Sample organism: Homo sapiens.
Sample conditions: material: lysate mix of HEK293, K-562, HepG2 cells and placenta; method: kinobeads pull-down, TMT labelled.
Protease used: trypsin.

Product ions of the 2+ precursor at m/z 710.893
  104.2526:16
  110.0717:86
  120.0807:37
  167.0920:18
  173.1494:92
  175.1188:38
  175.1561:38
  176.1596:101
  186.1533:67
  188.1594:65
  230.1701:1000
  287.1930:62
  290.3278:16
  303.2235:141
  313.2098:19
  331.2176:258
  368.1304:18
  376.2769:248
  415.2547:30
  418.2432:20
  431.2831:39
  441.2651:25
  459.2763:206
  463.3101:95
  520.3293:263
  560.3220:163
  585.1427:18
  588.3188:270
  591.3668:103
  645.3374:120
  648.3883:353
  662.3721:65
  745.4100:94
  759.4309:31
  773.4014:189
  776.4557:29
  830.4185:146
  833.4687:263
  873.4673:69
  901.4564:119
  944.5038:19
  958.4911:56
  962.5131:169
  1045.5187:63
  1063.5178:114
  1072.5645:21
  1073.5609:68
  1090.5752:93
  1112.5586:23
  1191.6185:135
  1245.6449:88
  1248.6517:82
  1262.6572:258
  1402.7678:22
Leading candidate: [TMT6plex]-TQEGQGAGSK[TMT6plex] (almost certain, 99%)
PTMs: a TMT 6/10/11-plex tag on the N-terminus and a TMT 6/10/11-plex tag on K10
Calculated monoisotopic mass: 1419.7724 Da
Backbone bonds with an ion: 9 of 9
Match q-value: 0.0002
Organism: Homo sapiens
Observed mass: 1419.771 Da
Stretches of unproven order: none
Peak identities:
- 376.2769: y1
- 463.3101: y2
- 520.3293: y3
- 591.3668: y4
- 648.3883: y5
- 776.4557: y6
- 833.4687: y7
- 962.5131: y8
- 1090.5752: y9
- 331.2176: b1
- 459.2763: b2
- 588.3188: b3
- 645.3374: b4
- 773.4014: b5
- 830.4185: b6
- 901.4564: b7
- 958.4911: b8
- 1045.5187: b9
- 759.4309: y6-NH3
- 944.5038: y8-H2O
- 1072.5645: y9-H2O
- 441.2651: b2-H2O
- 303.2235: a1
- 431.2831: a2
- 560.3220: a3
- 745.4100: a5
- 873.4673: a7
- 230.1701: tag ion